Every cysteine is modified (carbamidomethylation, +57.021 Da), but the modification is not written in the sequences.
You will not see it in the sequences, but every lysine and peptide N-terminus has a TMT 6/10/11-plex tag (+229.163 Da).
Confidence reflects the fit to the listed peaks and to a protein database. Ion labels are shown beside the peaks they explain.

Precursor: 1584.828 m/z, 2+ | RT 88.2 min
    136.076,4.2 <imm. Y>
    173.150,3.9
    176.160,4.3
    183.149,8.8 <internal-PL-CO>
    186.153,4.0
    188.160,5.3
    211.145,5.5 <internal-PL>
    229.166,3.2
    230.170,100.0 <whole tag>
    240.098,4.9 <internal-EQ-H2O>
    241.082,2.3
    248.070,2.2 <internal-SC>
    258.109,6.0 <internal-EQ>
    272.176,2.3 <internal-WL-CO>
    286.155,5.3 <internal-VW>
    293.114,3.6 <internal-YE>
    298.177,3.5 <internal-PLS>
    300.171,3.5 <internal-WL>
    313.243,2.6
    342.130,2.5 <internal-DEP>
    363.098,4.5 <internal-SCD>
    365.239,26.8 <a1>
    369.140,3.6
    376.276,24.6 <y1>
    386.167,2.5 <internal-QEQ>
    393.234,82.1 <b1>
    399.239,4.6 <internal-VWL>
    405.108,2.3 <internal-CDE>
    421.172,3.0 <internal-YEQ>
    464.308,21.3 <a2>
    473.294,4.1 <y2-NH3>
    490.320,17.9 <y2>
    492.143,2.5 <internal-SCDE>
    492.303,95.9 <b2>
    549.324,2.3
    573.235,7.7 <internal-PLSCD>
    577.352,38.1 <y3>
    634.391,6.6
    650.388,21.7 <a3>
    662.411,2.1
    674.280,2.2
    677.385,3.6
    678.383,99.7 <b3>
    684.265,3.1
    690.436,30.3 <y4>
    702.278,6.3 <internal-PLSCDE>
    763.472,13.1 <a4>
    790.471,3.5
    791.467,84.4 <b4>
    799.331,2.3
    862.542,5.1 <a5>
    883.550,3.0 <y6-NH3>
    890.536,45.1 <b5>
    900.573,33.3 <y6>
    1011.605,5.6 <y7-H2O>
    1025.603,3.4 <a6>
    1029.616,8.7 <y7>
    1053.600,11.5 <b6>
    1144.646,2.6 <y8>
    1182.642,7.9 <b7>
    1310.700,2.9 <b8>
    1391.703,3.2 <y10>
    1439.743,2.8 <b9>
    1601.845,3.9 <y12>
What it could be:
1) YVWLVYEQEQPLSCDEPILSNK [almost certain, 99%]
Elemental formula: C139[13C]8H224N30[15N]2O43S; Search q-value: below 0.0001; Protein match: Phosphatidylethanolamine-binding protein 1 (Pebp1, P70296); Residues: 120-141; Order not shown by the fragments: P11-L12, S13-C14, P17-I18

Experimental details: The material is from Mus musculus. Recorded for this sample: material: skeletal muscle. The peptides come from proteins digested with trypsin. Data acquired on Q Exactive HF.